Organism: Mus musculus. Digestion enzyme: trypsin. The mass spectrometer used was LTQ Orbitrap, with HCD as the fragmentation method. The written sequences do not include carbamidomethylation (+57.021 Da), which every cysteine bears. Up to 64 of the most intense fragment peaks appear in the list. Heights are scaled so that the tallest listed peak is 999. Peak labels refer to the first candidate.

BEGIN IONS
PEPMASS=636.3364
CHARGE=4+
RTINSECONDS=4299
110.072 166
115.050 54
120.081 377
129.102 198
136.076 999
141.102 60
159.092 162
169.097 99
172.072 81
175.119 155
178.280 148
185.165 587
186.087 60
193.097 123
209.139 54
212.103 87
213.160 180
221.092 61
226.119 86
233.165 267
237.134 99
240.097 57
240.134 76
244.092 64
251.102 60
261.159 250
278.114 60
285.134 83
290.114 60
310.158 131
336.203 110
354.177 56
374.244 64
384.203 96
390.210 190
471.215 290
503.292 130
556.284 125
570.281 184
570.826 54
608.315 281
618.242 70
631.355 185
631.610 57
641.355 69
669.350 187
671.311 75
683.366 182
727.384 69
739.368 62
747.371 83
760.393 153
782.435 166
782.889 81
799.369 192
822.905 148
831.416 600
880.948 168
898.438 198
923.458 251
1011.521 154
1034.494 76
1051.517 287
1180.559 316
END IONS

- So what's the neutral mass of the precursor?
  The calculation (m/z − 1.00728) × 4 returns 2541.316 Da.

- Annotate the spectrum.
  - 136.076: imm. Y
- 831.416: y14++
- 185.165: a2
- 120.081: imm. F
- 1180.559: y9
- 471.215: WFH internal
- 1051.517: y8
- 923.458: y7
- 390.210: y3
- 631.355: y5
- 570.281: WFHV internal
- 683.366: b5
- 213.160: b2
- 880.948: y15++
- 110.072: imm. H
- 782.435: b6
- 159.092: imm. W
- 175.119: y1
- 1011.521: b17-H2O++
- 760.393: y6
- 822.905: y14-NH3++
- 503.292: y4
- 336.203: HVV internal
- 237.134: HV internal
- 169.097: PA internal
- 384.203: FHV internal
- 747.371: y12++
- 285.134: FH internal
- 782.889: y13++
- 240.134: PAA internal
- 1034.494: y8-NH3
- 186.087: AN internal
- 141.102: PA-CO internal
- 354.177: PAAN internal
- 209.139: HV-CO internal

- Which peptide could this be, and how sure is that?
  VIWFHVVPAANKEQYEQLSQR
Estimated probability: 0.99

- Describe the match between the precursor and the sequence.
  The calculated m/z equals 636.3355; accordingly, the error equals +1.4 ppm.

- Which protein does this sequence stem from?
  Partitioning defective 3 homolog (Pard3, Q99NH2), residues 352 to 372.

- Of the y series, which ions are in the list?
  y1, y3, y4, y5, y6, y7, y8, y9, y12, y13, y14 and y15.

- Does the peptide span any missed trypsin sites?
  No cut occurred after K12, so the count is 1.